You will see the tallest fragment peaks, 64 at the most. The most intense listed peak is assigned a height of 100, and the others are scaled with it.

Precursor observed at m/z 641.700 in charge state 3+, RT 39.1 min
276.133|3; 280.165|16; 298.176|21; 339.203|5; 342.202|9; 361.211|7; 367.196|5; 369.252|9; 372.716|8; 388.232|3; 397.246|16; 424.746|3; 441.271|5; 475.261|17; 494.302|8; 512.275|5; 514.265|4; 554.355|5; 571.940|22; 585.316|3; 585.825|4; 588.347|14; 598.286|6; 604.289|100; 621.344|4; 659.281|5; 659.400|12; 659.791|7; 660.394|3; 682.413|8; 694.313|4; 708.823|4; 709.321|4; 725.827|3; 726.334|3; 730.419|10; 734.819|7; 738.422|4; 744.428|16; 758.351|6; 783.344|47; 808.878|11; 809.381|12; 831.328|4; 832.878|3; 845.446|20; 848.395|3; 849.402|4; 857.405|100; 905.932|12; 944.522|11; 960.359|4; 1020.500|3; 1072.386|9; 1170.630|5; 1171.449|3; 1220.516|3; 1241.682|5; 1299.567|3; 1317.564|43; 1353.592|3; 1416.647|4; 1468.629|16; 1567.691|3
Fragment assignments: 388.232 = y3, 475.261 = y4, 588.347 = y5, 730.419 = y7, 845.446 = y8, 944.522 = y9, 1241.682 = y12, 621.344 = y12++, 342.202 = b3, 441.271 = b4, 554.355 = b5, 682.413 = b6
Proposed sequence: VELVLQPSIVDAALSNVR - confident, 99%
Mods: none
Backbone bonds with an ion: 10 of 17
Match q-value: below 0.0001
Protein: Alpha-2-macroglobulin (MXAN_0585, Q1DES0)
Species: Myxococcus xanthus
Neutral mass: 1922.078 Da

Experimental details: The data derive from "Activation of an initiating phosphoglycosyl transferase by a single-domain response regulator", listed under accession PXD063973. The sample is from Myxococcus xanthus DK 1622. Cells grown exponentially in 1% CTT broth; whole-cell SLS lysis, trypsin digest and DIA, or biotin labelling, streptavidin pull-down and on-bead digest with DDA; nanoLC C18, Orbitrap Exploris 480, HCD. Digested with trypsin. Fragmentation: HCD; instrument: Orbitrap Exploris 480.